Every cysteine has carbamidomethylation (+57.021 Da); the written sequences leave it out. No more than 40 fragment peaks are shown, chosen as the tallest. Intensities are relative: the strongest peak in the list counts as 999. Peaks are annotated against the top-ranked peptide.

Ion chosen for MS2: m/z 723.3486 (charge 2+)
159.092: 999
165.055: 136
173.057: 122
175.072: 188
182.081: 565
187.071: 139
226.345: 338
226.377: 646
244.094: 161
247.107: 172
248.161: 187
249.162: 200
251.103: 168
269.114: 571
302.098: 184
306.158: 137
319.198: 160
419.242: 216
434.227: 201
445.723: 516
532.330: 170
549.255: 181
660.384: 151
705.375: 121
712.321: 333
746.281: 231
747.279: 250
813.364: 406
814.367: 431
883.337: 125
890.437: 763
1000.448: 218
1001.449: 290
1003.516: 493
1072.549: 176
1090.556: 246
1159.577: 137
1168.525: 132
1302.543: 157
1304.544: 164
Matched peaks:
mz,ion
890.437,b8
269.114,y2
182.081,y1
445.723,b8^2
1003.516,b9
1090.556,b10
419.242,b4
1072.549,b10-H2O
532.330,b5
251.103,y2-H2O
660.384,b6
306.158,b3
1159.577,b11-H2O
Call: PAHLLQDDISSSY, very high
PTMs: none
Precursor mass error: -0.5 ppm
Explained intensity: 39%
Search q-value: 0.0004
Protein match: Stearoyl-CoA desaturase (SCD, O00767)
Species: Homo sapiens
Cleavage: one end was not made by the enzyme

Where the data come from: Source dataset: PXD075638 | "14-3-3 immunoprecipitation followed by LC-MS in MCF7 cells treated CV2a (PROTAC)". The sample is from Homo sapiens. Experimental condition: strain: MCF7; material: cells; extract: pan-14-3-3 immunoprecipitation. The proteins had been digested by trypsin. Run on Orbitrap Exploris 480, fragmented with HCD.